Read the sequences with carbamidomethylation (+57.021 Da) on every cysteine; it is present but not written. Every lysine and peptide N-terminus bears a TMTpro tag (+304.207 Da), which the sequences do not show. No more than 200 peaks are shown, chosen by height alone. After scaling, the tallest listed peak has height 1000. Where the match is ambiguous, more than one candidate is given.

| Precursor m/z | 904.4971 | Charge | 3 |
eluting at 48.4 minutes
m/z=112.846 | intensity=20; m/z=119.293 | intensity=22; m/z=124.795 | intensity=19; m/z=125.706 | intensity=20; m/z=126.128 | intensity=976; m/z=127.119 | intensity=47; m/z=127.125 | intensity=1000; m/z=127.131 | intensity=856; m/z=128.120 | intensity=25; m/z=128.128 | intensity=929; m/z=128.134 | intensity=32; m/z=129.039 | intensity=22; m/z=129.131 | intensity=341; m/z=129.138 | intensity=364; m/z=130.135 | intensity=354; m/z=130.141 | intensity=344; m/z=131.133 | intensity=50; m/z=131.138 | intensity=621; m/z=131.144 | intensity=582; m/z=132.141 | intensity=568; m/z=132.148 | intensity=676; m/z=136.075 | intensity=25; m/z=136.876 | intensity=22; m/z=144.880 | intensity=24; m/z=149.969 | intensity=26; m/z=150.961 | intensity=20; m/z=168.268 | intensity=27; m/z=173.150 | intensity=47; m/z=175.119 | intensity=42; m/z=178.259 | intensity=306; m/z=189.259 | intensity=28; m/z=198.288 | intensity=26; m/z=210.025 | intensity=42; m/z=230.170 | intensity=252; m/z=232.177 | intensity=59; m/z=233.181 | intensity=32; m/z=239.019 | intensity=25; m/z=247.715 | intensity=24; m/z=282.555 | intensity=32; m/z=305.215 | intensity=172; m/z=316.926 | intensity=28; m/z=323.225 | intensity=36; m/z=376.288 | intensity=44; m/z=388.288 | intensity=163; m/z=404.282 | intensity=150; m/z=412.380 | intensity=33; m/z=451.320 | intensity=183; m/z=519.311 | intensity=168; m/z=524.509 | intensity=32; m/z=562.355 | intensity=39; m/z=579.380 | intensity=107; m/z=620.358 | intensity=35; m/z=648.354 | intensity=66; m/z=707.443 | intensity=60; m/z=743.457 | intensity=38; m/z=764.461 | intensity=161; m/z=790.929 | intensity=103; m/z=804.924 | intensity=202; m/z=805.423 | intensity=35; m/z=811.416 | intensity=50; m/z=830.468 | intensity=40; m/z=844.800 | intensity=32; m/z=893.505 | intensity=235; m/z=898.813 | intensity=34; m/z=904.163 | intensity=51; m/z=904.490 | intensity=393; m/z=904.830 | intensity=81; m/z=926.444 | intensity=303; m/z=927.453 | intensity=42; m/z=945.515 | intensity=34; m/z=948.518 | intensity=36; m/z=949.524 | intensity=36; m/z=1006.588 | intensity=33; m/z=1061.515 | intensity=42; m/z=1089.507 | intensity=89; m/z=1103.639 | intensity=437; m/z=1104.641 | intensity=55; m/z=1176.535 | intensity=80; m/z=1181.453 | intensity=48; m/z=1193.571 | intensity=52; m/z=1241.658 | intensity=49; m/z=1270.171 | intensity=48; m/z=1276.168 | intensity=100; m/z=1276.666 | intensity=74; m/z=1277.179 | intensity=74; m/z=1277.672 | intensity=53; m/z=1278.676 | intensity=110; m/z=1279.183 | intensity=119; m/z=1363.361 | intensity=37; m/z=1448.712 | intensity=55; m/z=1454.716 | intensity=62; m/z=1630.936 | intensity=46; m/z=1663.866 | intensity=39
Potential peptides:
* VDEYDYSKPIQ[+0.9840]GQQK (very strong)
PTMs: deamidation on Q11 | Chemical formula: C103[13C]21H194N22[15N]6O38 | Backbone bonds with an ion: 14 of 14 | Organism: Mus musculus | Precursor neutral mass: 2710.469 Da | Residues the ladder does not order: none
Explained peaks: 126.13: reporter ion; 127.12: reporter ion; 127.13: reporter ion; 127.13: reporter ion; 128.13: reporter ion; 128.13: reporter ion; 129.13: reporter ion; 129.14: reporter ion; 130.14: reporter ion; 130.14: reporter ion; 131.13: reporter ion; 131.14: reporter ion; 131.14: reporter ion; 132.14: reporter ion; 132.15: reporter ion; 136.08: imm(Y); 305.22: intact tag; 376.29: a1; 404.28: b1; 451.32: y1; 519.31: b2; 562.36: y2-NH3; 579.38: y2; 620.36: a3; 648.35: b3; 707.44: y3; 764.46: y4; 804.92: b8(2+); 805.42: b8(2+) iso1; 811.42: b4; 893.51: y5; 898.81: parent-NH3(3+); 904.49: parent(3+); 904.83: parent(3+) iso1; 926.44: b5; 927.45: b5 iso1; 1006.59: y6; 1061.52: a6; 1089.51: b6; 1103.64: y7; 1104.64: y7 iso1; 1176.54: b7

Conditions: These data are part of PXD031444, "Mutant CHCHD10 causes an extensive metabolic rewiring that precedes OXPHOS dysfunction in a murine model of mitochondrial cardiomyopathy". This sample is of Mus musculus origin. Sample details: material: heart. For digestion, trypsin was used. The fragmentation method was HCD, and the measurements were made on Orbitrap Fusion Lumos.